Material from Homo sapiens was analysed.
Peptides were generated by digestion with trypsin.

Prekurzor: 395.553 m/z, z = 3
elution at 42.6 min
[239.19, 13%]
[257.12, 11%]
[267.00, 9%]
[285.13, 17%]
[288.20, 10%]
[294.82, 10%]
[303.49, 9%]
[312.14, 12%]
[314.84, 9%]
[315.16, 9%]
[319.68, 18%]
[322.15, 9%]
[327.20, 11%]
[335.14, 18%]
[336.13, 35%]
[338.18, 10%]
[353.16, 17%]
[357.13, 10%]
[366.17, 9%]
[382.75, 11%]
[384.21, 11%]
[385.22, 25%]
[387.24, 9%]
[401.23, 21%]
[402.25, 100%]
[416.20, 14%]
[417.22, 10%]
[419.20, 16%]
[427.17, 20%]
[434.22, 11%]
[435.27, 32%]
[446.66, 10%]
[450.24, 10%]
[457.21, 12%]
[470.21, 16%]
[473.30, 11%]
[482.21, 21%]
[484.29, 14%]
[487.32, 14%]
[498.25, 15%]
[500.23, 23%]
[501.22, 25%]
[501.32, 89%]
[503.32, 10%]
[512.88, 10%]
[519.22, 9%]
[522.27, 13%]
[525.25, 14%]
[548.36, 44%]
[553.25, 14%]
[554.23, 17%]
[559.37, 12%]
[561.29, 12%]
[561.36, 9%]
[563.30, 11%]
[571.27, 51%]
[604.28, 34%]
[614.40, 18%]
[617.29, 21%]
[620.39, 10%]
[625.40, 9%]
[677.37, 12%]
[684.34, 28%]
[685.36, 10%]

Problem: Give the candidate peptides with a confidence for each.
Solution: TNHFAIVNLR, 0.99

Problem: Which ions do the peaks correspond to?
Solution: 402.25 = y(3), 501.32 = y(4), 571.27 = b(5), 336.13 = b(3)-NH3, 684.34 = b(6), 385.22 = y(3)-NH3, 500.23 = b(4), 482.21 = b(4)-H2O, 335.14 = b(3)-H2O, 614.40 = y(5), 353.16 = b(3), 554.23 = b(5)-NH3, 470.21 = internal-NHFA, 553.25 = b(5)-H2O, 484.29 = y(4)-NH3, 327.20 = internal-IVN, 288.20 = y(2)

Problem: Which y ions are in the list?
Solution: y2, y3, y4 and y5.

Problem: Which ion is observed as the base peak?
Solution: The peak at m/z 402.25 belongs to y(3), i.e. the last 3 residues (NLR), charge 1+.